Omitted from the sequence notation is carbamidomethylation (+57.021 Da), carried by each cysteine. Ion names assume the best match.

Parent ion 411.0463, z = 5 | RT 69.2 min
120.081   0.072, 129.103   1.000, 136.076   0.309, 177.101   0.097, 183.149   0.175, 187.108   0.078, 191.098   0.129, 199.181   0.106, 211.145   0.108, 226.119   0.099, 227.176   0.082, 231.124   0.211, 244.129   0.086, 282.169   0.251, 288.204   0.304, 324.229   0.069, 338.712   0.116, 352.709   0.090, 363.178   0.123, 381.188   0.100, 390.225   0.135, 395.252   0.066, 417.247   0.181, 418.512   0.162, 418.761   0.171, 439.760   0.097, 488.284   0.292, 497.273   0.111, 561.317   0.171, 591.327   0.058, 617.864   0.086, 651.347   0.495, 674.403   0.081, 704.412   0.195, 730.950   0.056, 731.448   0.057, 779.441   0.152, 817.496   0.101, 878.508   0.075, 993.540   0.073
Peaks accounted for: 136.076: imm(Y); 183.149: internal PI-CO; 191.098: b(3)^2; 199.181: internal II-CO; 211.145: internal PI; 226.119: b(2)-H2O; 227.176: internal II; 244.129: b(2); 288.204: y(2); 324.229: internal PII; 352.709: b(6)^2; 363.178: b(3)-H2O; 381.188: b(3); 390.225: y(6)^2; 417.247: y(3); 439.760: y(7)^2; 488.284: y(4); 497.273: y(8)^2; 561.317: y(9)^2; 591.327: b(5); 617.864: y(10)^2; 651.347: y(5); 674.403: y(11)^2; 704.412: b(6); 730.950: y(12)^2; 731.448: y(12)^2 13C; 779.441: y(6); 817.496: b(7); 878.508: y(7); 993.540: y(8)
Peptide call: DKHPIIILKDVKYAELR (prob. 0.99)
Error: +0.6 ppm
Cleavages seen: 13 of 16
Protein: Longitudinals lacking protein-like isoform X1 (LOC113498135, A0A7E5VZW9)
Organism: Trichoplusia ni
Neutral mass: 2050.195 Da
Order taken from the database: D1-K2, P4-I5, L16-R17

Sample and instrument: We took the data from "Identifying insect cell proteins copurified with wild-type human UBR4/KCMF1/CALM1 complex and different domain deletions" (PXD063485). Taxonomy: Trichoplusia ni. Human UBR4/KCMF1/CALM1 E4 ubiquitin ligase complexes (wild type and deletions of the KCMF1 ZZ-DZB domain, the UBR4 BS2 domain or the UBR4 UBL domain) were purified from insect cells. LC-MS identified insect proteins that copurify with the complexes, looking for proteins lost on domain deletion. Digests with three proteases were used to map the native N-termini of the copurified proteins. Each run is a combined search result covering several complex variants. Cleavage enzyme: Asp-N. Fragmentation by HCD; spectra measured on Orbitrap Exploris 480.